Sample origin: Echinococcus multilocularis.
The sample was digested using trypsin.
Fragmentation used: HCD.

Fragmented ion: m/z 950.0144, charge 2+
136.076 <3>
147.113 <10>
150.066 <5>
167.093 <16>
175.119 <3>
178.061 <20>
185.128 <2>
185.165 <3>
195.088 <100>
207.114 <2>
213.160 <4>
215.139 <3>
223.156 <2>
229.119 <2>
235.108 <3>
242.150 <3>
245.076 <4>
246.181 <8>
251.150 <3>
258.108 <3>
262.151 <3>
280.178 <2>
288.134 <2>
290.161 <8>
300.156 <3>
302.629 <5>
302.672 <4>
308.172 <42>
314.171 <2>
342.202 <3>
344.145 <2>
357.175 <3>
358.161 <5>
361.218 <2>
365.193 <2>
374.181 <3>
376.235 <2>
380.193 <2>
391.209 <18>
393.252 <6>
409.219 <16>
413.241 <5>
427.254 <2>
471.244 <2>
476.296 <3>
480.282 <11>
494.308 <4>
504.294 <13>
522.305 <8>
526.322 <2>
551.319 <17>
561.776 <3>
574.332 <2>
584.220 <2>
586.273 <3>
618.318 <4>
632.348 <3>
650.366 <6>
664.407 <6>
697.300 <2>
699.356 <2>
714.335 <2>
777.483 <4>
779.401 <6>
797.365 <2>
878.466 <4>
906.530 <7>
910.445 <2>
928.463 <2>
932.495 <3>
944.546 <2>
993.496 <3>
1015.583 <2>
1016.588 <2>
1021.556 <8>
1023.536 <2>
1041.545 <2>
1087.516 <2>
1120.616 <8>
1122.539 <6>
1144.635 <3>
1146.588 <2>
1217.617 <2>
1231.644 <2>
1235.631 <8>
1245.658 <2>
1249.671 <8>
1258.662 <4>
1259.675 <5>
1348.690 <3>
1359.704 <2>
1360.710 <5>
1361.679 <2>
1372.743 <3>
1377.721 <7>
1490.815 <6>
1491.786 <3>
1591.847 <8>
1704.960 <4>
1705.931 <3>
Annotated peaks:
147.113	y1+
246.181	y2+
393.252	y3+
480.282	y4+
551.319	y5+
664.407	y6+
777.483	y7+
906.530	y8+
1021.556	y9+
1120.616	y10+
1249.671	y11+
1377.721	y12+
1490.815	y13+
1591.847	y14+
1704.960	y15+
195.088	b2+
308.172	b3+
409.219	b4+
522.305	b5+
650.366	b6+
779.401	b7+
878.466	b8+
993.496	b9+
1122.539	b10+
561.776	b10++
1235.631	b11+
618.318	b11++
1348.690	b12+
1231.644	y11-H2O+
1359.704	y12-H2O+
1360.710	y12-NH3+
290.161	b3-H2O+
391.209	b4-H2O+
504.294	b5-H2O+
632.348	b6-H2O+
1217.617	b11-H2O+
167.093	a2+
280.178	a3+
494.308	a5+
185.128	internal IA
207.114	internal SF-CO
215.139	internal LT
223.156	internal HL-CO
229.119	internal EV
235.108	internal SF
242.150	internal LQ
245.076	internal DE
251.150	internal HL
258.108	internal QE
344.145	internal EVD
357.175	internal QEV
358.161	internal DEL
427.254	internal ELIA
471.244	internal DELI
Putative peptide: GHLTLQEVDELIASFVK
Assignment confidence: very strong, 99%
Modified residues: none
Chemical formula: C86H139N21O27
Explained intensity: 76%
Bonds covered: 15 of 16
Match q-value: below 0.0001
Taxon: Echinococcus multilocularis
Precursor neutral mass: 1898.014 Da
Residues whose order the peaks leave open: G1-H2